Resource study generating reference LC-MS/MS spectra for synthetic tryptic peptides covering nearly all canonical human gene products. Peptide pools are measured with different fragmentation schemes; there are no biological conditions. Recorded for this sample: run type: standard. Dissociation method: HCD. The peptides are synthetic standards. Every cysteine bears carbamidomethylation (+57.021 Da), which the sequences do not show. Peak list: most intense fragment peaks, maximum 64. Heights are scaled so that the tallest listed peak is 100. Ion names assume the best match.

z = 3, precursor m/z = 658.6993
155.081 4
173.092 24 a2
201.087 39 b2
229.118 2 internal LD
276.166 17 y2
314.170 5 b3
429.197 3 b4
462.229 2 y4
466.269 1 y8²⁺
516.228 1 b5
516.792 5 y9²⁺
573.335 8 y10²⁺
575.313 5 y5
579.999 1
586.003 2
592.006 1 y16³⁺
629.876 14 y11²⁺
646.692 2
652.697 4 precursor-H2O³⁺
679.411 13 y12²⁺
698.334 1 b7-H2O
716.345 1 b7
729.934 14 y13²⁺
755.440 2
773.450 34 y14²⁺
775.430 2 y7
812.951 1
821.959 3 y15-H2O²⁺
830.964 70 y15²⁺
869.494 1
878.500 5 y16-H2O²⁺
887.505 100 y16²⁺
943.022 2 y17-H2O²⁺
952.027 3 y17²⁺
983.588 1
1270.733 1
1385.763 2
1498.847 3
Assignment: AELDSTVLLTRSLLADTR (99%)
PTMs: none
Theoretical neutral mass: 1973.0793 Da
Precursor error: -1.6 ppm
Backbone bonds with an ion: 14 of 17
Observed mass: 1973.076 Da
Stretches of unproven order: S12-L13, A15-D16, T17-R18